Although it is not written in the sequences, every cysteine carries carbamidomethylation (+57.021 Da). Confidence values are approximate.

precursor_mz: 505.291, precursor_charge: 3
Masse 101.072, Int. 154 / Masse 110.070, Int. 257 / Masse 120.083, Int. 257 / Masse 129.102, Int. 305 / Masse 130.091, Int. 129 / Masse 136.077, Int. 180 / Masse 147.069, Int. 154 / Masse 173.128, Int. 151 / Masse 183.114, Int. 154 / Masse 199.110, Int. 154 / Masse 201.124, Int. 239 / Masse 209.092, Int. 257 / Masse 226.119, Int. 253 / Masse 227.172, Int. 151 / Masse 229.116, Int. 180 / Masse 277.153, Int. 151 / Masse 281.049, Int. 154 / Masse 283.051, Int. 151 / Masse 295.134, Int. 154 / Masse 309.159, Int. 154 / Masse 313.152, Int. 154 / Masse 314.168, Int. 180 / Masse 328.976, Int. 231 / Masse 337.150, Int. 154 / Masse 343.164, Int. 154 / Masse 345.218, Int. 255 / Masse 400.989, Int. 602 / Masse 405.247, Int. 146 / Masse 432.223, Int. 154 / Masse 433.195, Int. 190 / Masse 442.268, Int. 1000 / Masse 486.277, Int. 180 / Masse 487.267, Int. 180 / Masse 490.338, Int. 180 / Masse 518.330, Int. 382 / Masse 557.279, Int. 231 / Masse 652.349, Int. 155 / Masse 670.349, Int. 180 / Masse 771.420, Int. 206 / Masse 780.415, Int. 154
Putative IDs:
* KIYIPQSLEPPTK, very likely, 90%
Monoisotopic mass: 1512.8552 Da
Matched intensity: 29%
Bond coverage: 4 of 12
Observed mass: 1512.851 Da
What each peak is: 442.27 = y4 | 771.42 = y7 | 405.25 = b3 | 518.33 = b4 | 129.10 = y1-H2O | 277.15 = y5-H2O++ | 490.34 = a4 | 136.08 = imm Y

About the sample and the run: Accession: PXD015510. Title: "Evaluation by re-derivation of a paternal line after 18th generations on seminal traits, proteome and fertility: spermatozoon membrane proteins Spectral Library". Organism of origin: Oryctolagus cuniculus cuniculus. The sample: strain: paternal line R; material: spermatozoa. The protease used was trypsin. Instrument for these spectra: TripleTOF 5600.